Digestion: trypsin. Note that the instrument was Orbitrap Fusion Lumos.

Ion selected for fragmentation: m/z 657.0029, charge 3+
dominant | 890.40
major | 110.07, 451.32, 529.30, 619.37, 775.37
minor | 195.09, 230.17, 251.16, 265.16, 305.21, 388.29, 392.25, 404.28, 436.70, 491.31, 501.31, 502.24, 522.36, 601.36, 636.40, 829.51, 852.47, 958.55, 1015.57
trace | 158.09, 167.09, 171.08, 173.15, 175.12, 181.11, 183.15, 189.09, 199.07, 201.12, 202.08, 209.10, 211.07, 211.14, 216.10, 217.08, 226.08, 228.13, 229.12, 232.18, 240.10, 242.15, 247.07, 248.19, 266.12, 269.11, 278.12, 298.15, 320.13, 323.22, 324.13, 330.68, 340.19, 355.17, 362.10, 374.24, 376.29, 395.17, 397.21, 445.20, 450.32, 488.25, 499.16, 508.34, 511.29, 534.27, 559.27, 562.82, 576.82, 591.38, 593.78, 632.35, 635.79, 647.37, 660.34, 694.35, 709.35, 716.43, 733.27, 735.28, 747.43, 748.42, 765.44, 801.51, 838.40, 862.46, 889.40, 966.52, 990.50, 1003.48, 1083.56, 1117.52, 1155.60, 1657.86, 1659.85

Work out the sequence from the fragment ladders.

With a charge of 3+, the precursor at m/z 657.0029 amounts to 1967.987 Da as a neutral molecule.

The y ladder begins at 19.018 (water plus a proton) and is read from the C-terminus:
y1 451.32: +432.30 = K(+304.21)
y2 522.36: +71.04 = A
y3 636.40: +114.04 = N
y4 765.44: +129.04 = E
y5 852.47: +87.03 = S
y6 966.52: +114.05 = N
End of the y ladder to MH+: 1002.47 = a gap that this step does not resolve

b ladder (N-terminus first), start = proton (1.007):
b1 392.25: +391.24 = S with the terminal +304.21
b2 529.30: +137.05 = H
b3 660.34: +131.04 = M
b4 775.37: +115.03 = D
b5 890.40: +115.03 = D
b6 1003.48: +113.08 = L/I
b7 1117.52: +114.04 = N

Record: peptide [TMTpro]-SHMDDLNSENAK[TMTpro], matched; mass 1967.987 Da, calculated. These steps cannot tell L from I.

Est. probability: 99%
Peak labels:
110.07	imm. H
189.09	int SE-CO
199.07	int SE-H2O
201.12	int DL-CO
202.08	int NS
217.08	int SE
228.13	int LN
229.12	int DL
247.07	int MD
265.16	b2(2+)
269.11	int HM
305.21	tag ion
330.68	b3(2+)
362.10	int MDD
392.25	b1
436.70	b5-H2O(2+)
451.32	y1
499.16	int HMDD
501.31	a2
502.24	b6(2+)
511.29	b2-H2O
522.36	y2
529.30	b2
559.27	b7(2+)
593.78	b8-H2O(2+)
619.37	y3-NH3
632.35	a3
636.40	y3
660.34	b3
747.43	y4-H2O
748.42	y4-NH3
765.44	y4
775.37	b4
852.47	y5
890.40	b5
966.52	y6
1003.48	b6
1117.52	b7